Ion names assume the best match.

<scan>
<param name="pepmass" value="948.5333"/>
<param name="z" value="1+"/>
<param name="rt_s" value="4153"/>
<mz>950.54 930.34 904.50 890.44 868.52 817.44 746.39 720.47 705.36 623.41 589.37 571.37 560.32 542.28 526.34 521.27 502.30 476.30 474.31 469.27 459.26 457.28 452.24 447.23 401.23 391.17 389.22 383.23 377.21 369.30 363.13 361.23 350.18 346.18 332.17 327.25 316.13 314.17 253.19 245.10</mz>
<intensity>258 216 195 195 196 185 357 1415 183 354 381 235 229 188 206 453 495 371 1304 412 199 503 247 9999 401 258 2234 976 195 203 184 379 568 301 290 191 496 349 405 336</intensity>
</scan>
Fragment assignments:
m/z 350.18: y3
m/z 447.23: y4
m/z 560.32: y5
m/z 389.22: b4
m/z 502.30: b5
m/z 746.39: b7
m/z 817.44: b8
m/z 332.17: y3-18
m/z 383.23: y4-64
m/z 361.23: a4
m/z 474.31: a5
m/z 245.10: internal PM(ox)
m/z 316.13: internal PM(ox)A
Suggested sequence: ALFGIPM(ox)AL - very high, 99%
Mods: oxidation on M7
Molecular formula: C45H73N9O11S
Calculated mass: 947.5150 Da
Precursor mass error: +11.6 ppm
Intensity explained: 67%
Bonds covered: 5 of 8
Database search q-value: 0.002
Order taken from the database: A1-G4

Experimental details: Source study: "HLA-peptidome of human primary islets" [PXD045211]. Taxonomy: Homo sapiens. The study asks how interferon-alpha changes the HLA class I peptide repertoire presented by pancreatic beta cells, relevant to type 1 diabetes. This dataset holds the validation arm: HLA-I-bound peptides eluted from untreated primary human islet preparations from two non-diabetic donors, each injected twice. Experimental condition: material: pancreatic islets; clinical group: non-diabetic donor; treatment: none (untreated); extract: HLA class I-bound peptides (W6/32 immunoprecipitation). Sample preparation did not include digestion with a protease. Instrument = timsTOF SCP.